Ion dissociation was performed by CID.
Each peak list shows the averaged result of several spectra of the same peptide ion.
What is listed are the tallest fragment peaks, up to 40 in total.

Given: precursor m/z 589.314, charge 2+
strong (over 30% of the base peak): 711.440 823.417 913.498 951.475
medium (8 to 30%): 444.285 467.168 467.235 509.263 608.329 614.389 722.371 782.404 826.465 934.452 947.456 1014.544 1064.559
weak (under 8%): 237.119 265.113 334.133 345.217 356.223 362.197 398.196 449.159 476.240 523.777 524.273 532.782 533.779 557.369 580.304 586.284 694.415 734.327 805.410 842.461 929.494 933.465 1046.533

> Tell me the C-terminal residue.
R, arginine.

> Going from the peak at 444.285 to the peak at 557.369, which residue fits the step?
The interval measures 113.084 and matches leucine or isoleucine (L/I), residue mass 113.084.

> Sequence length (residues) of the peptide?
11 residues in total.

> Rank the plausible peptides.
YTSDPGLVLGR, 0.99

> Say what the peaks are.
237.12: a2; 265.11: b2; 334.13: b3-H2O; 345.22: y3; 356.22: y7²⁺; 444.29: y4; 449.16: b4-H2O; 467.17: b4; 557.37: y5; 580.30: prec-H2O²⁺; 614.39: y6; 694.42: y7-NH3; 711.44: y7; 734.33: b7; 826.47: y8; 913.50: y9; 1014.54: y10

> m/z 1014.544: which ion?
The signal at m/z 1014.544 corresponds to y10, namely the last 10 residues (TSDPGLVLGR), charge 1+.

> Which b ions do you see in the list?
b2, b4 and b7.